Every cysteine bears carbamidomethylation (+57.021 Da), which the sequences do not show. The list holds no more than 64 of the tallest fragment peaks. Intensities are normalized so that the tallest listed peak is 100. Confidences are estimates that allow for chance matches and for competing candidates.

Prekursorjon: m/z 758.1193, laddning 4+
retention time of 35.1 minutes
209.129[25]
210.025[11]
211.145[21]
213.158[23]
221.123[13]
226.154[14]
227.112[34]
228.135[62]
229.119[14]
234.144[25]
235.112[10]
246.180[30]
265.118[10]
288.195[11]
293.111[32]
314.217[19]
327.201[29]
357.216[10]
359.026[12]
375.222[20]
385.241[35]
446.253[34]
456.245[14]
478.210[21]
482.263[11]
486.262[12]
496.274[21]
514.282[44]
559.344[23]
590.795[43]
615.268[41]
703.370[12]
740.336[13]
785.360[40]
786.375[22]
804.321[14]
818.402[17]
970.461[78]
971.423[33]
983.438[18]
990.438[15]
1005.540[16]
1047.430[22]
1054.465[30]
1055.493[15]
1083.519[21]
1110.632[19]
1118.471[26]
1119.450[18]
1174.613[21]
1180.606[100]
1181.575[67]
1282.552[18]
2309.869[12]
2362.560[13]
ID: KPPM(ox)M(ox)SIDDAYEVLNLPIGQGLHDESK
Posterior probability: 90%
Alternative assignments: none
Chemical formula: C131H209N33O45S2
Calculated mass: 3028.4522 Da
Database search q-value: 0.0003
Protein match: DnaJ heat shock protein family (Hsp40) member C13 (Dnajc13, D4AFX7)
Residues: 1298-1324
Marked peaks: b2-NH3 (209.129); b2 (226.154); b4-NH3 2+ (227.112); y2 (234.144); internal VLN (327.201); y4 (478.210); y11 2+ (590.795); y5 (615.268); y7 (785.360); y9 (970.461); b9-CH4SO (983.438); b9 (1047.430); y10 (1083.519); b10 (1118.471); y11 (1180.606)

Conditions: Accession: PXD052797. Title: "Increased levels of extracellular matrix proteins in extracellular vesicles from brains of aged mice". Material from Mus musculus was analysed. Conditions of this sample: strain: C57BL/6J; material: brain extracellular vesicles. Enzyme used for proteolysis: trypsin. The experiment used Q Exactive HF as its mass spectrometer.